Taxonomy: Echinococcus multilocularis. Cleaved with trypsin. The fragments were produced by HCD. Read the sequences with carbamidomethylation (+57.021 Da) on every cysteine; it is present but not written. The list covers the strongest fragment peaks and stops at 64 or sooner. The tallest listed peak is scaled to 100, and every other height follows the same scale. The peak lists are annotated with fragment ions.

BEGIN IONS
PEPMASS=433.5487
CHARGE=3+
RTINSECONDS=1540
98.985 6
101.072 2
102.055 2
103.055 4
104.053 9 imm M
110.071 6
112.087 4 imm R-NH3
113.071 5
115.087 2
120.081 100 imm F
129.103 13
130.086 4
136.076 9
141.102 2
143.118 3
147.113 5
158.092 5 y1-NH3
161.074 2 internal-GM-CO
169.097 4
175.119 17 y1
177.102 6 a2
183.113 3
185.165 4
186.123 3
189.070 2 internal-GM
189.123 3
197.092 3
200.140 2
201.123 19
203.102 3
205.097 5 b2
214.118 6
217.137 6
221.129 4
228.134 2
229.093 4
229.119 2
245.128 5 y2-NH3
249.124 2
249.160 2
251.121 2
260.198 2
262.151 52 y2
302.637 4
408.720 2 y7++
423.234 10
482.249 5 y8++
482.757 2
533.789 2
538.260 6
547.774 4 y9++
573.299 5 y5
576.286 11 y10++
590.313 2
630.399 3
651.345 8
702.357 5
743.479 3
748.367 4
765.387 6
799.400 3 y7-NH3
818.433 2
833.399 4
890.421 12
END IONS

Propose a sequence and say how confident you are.
FGMFSRPVDSR
Conf.: firm, 99%